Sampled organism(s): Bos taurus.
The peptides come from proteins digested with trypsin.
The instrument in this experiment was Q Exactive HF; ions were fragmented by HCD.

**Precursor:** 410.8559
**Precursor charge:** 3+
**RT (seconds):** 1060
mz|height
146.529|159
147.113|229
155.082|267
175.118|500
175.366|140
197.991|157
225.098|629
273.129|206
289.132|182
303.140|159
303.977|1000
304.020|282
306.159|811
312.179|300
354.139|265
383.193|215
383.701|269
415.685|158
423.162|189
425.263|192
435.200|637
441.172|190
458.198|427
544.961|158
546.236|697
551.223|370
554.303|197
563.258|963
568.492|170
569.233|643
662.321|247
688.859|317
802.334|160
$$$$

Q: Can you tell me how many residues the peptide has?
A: A total of 10 residues.

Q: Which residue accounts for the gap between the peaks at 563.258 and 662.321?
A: The gap comes to 99.063. The residue that fits is valine (V), residue mass 99.068.

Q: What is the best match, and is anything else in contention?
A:
1. SHESQVQEMR (firm, 99%)

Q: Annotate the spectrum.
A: [(175.118, "y(1)"), (225.098, "b(2)"), (273.129, "y(4)-18(2+)"), (289.132, "y(2)-17"), (306.159, "y(2)"), (354.139, "b(3)"), (423.162, "b(4)-18"), (435.200, "y(3)"), (441.172, "b(4)"), (546.236, "y(4)-17"), (551.223, "b(5)-18"), (563.258, "y(4)"), (569.233, "b(5)"), (662.321, "y(5)")]

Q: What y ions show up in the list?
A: y1, y2, y3, y4 and y5.

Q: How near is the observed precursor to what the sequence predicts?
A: Computed m/z 410.8559, giving 0.0 ppm error.